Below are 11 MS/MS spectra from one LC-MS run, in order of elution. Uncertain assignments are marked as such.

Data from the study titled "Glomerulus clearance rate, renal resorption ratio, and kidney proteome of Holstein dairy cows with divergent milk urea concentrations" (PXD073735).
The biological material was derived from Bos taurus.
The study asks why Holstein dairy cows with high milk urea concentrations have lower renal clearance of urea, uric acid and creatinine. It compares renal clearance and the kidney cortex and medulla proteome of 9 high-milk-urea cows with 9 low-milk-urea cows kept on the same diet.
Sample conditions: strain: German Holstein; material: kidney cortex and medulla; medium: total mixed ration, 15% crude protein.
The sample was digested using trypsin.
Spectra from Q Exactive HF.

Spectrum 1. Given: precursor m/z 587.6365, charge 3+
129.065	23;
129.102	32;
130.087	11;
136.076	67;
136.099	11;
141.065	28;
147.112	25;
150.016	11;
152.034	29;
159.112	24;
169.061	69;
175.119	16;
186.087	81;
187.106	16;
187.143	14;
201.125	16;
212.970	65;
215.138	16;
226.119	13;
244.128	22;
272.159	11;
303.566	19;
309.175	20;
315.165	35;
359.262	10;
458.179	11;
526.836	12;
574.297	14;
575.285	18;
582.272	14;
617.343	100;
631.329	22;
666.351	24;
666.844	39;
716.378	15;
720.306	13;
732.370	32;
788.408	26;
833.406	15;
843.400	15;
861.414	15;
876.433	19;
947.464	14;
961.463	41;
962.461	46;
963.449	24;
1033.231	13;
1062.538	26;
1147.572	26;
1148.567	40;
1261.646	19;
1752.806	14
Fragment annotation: y1 147.112 | y5 617.343 | y5^2 309.175 | y6 732.370 | y7 861.414 | y8 962.461 | y10 1148.567 | y11 1261.646 | y11^2 631.329 | y12^2 666.844 | y13^2 716.378 | y15^2 788.408 | b2 186.087 | y1-H2O 129.102 | y1-NH3 130.087 | y7-H2O 843.400 | b2-NH3 169.061 | int(SV-CO) 159.112 | int(SV) 187.106 | int(LS) 201.125 | int(GSV-H2O) 226.119 | int(GSV) 244.128 | int(ALS) 272.159 | int(GSVA) 315.165
Possible sequences:
#1 GQGSVALSVTQ[+0.9840]DPAC[+71.0371]KK - 0.99
Calculated monoisotopic mass: 1759.8774 Da

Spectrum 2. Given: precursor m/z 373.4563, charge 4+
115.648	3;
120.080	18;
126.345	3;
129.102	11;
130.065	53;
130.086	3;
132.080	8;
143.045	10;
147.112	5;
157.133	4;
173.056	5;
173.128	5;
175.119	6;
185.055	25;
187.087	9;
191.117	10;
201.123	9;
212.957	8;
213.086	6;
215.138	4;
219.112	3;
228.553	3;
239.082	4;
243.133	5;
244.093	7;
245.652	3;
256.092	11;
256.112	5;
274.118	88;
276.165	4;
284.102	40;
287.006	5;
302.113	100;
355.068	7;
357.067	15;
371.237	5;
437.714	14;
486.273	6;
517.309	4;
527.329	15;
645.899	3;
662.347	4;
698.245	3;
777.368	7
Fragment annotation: y1 175.119 | y2 276.165 | y5 662.347 | y6 777.368 | y7^2 437.714 | b3-H2O 371.237 | b4-NH3 486.273 | immonium F 120.080
Possible sequences:
#1 KIFNIPDEKETR selected as M+1 - 0.85
Calculated monoisotopic mass: 1488.7936 Da

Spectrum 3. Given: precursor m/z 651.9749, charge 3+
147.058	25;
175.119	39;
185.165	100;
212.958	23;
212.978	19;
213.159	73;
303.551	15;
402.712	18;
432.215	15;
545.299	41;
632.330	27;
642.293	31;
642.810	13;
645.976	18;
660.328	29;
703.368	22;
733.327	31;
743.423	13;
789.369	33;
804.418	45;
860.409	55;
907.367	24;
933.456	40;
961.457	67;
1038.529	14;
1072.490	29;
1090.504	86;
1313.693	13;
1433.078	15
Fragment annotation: y1 175.119 | y5 632.330 | y6 703.368 | y7 804.418 | y7^2 402.712 | y8 933.456 | b7 733.327 | b8 907.367 | precursor-NH3^3 645.976
Possible sequences:
#1 KMDDSVGC[+71.0371]LETAEEAKR selected as M+1 - 0.90
Calculated monoisotopic mass: 1951.8979 Da

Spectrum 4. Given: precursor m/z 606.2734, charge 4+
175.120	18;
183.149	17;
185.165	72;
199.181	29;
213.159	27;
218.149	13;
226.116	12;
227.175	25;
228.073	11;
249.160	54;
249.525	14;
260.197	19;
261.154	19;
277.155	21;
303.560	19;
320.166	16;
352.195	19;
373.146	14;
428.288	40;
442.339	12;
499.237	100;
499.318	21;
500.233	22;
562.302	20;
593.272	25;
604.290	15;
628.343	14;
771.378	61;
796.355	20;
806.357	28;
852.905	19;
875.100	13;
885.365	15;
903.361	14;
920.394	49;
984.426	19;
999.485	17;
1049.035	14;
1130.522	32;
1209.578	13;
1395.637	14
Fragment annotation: y2 261.154 | y5 604.290 | y7 806.357 | y8 920.394 | y10 1130.522 | b3 352.195 | b4 499.237 | b7 796.355 | y8-NH3 903.361
Possible sequences:
#1 THIM[+15.9949]PAEFSSC[+71.0371]PLNSDEDVNK selected as M+1 - 0.90
Calculated monoisotopic mass: 2420.0624 Da

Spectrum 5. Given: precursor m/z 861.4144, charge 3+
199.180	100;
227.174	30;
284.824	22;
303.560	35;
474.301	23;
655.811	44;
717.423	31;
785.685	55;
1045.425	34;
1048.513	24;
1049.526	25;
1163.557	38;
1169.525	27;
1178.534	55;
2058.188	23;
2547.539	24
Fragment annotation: y4 474.301 | y6 717.423 | y9 1048.513 | y10 1163.557 | y11^2 655.811 | y21^3 785.685 | b2 227.174 | a2 199.180 | y9 iso1 1049.526
Possible sequences:
#1 IISNSGHSFNVDFDDTDDKSVLR selected as M+1 - 0.70
#2 IISN[+0.9840]SGHSFNVDFDDTDDKSVLR - 0.10
#3 IISNSGHSFN[+0.9840]VDFDDTDDKSVLR - 0.10

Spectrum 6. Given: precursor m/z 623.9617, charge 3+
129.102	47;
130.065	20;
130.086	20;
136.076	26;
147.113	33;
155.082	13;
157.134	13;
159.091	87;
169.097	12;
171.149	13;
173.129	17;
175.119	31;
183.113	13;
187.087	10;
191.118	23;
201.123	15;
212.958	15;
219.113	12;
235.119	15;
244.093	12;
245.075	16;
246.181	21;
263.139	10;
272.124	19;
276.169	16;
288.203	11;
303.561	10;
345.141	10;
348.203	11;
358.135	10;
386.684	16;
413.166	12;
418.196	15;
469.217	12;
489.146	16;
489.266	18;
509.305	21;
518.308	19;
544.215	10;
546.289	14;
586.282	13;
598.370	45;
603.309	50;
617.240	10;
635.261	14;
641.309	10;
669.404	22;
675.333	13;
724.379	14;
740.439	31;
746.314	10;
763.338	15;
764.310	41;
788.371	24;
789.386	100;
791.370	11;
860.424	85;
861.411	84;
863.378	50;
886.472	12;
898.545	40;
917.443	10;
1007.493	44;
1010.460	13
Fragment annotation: y1 147.113 | y2 246.181 | y4 489.266 | y5 603.309 | y6 789.386 | y7 860.424 | y8 1007.493 | b2 276.169 | b5 635.261 | b6 764.310 | b7 863.378 | y1-H2O 129.102 | y1-NH3 130.086 | y5-NH3 586.282 | y6-NH3^2 386.684 | int(FA-CO) 191.118 | int(FA) 219.113 | int(NE) 244.093 | int(N[+0.9840]E) 245.075 | int(NNE) 358.135 | int(N[+0.9840]EDE) 489.146 | int(WNNE) 544.215 | immonium W 159.091
Possible sequences:
#1 FKN[+0.9840]EDEVFAWNNEVK - 0.95
Calculated monoisotopic mass: 1868.8581 Da

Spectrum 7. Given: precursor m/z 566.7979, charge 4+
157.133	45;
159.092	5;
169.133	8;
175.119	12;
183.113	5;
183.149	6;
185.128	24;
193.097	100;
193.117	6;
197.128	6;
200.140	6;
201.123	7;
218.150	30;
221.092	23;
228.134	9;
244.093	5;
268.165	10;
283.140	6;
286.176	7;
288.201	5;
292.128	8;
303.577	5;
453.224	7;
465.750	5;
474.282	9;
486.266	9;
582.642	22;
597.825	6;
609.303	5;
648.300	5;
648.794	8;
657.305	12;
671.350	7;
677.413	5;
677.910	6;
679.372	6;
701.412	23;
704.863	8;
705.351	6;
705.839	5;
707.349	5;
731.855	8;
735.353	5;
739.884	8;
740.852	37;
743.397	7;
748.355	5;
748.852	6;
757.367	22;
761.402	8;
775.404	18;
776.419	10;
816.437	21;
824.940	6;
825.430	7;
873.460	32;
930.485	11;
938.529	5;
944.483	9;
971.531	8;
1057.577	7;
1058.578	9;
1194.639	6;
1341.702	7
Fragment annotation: y1 175.119 | y3 474.282 | y6 701.412 | y7 816.437 | y8 944.483 | y9 1057.577 | y10 1194.639 | y10^2 597.825 | y11 1341.702 | y11^2 671.350 | y12^2 739.884 | y13^2 775.404 | y14^2 824.940 | y15^2 873.460 | y15^3 582.642 | y16^2 930.485 | b2 221.092 | b3 292.128 | a2 193.097 | int(AL-CO) 157.133 | int(PV-CO) 169.133 | int(AL) 185.128 | int(PV) 197.128 | int(LN-CO) 200.140 | int(LN) 228.134 | int(QN[+0.9840]) 244.093 | int(PVA) 268.165 | immonium W 159.092 | y9 iso1 1058.578
Possible sequences:
#1 GYALNPVAHFHLQN[+0.9840]GAVLWR - 0.99
Calculated monoisotopic mass: 2263.1651 Da

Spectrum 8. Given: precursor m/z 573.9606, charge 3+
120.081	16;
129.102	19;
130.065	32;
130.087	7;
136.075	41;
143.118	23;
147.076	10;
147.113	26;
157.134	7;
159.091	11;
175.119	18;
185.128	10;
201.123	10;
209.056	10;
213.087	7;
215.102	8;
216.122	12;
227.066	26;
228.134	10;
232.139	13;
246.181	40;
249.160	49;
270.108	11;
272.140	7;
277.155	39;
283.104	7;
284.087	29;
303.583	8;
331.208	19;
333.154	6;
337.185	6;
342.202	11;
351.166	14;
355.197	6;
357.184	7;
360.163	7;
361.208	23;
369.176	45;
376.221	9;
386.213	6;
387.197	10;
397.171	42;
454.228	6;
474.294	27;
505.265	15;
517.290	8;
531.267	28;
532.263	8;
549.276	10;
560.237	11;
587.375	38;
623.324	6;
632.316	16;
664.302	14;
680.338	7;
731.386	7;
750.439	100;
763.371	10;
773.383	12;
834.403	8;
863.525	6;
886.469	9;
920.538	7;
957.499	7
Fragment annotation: y1 175.119 | y2 232.139 | y3 331.208 | y4 549.276 | y5 664.302 | y6 763.371 | y7 834.403 | b2 277.155 | b3 376.221 | b7 773.383 | b8 886.469 | b9 957.499 | y4-H2O 531.267 | a2 249.160 | int(PDG) 270.108 | int(PDGLA) 454.228 | immonium Y 136.075 | immonium W 159.091
Possible sequences:
#1 YIVQPDGLAVDW[+31.9898]VGR - 0.90
Calculated monoisotopic mass: 1718.8628 Da

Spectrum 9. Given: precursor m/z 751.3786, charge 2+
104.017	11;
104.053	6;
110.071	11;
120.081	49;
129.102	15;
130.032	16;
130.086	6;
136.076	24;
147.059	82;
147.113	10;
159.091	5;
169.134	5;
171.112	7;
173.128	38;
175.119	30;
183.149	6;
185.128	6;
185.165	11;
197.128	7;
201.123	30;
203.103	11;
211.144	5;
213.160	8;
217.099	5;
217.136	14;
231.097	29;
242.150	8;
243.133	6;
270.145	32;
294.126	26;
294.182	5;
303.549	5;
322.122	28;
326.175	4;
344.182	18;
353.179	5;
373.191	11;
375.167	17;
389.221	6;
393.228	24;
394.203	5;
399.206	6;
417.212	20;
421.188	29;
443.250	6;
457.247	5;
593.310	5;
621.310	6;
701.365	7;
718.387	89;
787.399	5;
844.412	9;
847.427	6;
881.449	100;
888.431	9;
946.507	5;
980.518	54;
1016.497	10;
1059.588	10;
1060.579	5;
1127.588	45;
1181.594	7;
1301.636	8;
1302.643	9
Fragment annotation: y1 175.119 | y3 393.228 | y6 718.387 | y7 881.449 | y8 980.518 | y9 1127.588 | y10 1301.636 | b2 201.123 | b3 375.167 | b5 621.310 | y6-NH3 701.365 | a2 173.128 | a5 593.310 | int(PL-CO) 183.149 | int(PL) 211.144 | int(C[+71.0371]F-CO) 294.126 | int(C[+71.0371]F) 322.122 | int(C[+71.0371]FV) 421.188 | immonium F 120.081 | immonium Y 136.076 | y10 iso1 1302.643
Possible sequences:
#1 SLC[+71.0371]FVYPLDFAR - 0.99
Calculated monoisotopic mass: 1500.7435 Da
Termini: one end was not made by the enzyme

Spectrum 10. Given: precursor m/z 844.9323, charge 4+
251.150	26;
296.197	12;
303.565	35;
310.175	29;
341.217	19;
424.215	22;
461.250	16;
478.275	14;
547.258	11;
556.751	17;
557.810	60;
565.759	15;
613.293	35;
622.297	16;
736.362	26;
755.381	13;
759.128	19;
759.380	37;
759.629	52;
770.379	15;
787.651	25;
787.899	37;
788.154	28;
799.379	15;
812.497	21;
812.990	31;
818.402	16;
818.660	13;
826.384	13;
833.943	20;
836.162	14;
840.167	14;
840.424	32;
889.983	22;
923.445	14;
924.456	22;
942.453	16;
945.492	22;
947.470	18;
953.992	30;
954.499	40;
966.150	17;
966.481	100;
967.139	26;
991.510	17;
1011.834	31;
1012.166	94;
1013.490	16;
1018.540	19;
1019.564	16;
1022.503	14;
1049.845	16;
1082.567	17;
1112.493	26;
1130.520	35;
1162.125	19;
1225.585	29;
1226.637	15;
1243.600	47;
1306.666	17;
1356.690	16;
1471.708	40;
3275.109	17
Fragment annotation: y2 310.175 | y3 424.215 | y8 991.510 | y15^2 953.992 | y17^2 1082.567 | y25^3 966.150 | y26^3 1011.834 | y26^4 759.128 | b3 341.217 | b4 478.275 | b9 923.445 | b18^2 947.470 | y15-NH3^2 945.492 | b4-NH3 461.250 | y26^4 iso1 759.380 | y26^4 iso2 759.629 | b9 iso1 924.456 | y15^2 iso1 954.499 | y25^3 iso1 966.481 | y26^3 iso1 1012.166
Possible sequences:
#1 NIIHGSDSVESAEKEIALWFRPEELVNYK selected as M+3 - 0.80
#2 NIIHGSDSVESAEKEIALWFRPEELVN[+0.9840]YK selected as M+2 - 0.10

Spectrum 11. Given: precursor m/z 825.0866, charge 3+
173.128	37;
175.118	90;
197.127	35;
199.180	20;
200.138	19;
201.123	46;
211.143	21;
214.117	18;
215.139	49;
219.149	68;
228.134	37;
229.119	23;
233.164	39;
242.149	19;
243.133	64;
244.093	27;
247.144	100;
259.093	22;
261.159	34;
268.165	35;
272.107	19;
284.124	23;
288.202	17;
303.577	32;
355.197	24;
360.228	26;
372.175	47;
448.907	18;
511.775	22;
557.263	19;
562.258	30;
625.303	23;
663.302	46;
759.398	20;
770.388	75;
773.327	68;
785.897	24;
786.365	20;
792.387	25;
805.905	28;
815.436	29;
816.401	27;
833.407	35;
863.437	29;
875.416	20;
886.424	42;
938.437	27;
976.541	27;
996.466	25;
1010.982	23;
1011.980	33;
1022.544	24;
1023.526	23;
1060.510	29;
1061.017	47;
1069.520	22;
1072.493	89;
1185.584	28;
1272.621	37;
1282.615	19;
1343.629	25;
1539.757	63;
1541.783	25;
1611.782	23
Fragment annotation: y1 175.118 | y4 557.263 | y6 773.327 | y7 886.424 | y8 1072.493 | y9 1185.584 | y10 1272.621 | y11 1343.629 | y13 1539.757 | y13^2 770.388 | y14^2 805.905 | b2 247.144 | b3 360.228 | a2 219.149 | int(APV) 268.165 | int(PVAS) 355.197 | int(LEE) 372.175
Possible sequences:
#1 VFLEELMAPVASIWLSENMHR selected as M+1 - 0.99
Calculated monoisotopic mass: 2471.2341 Da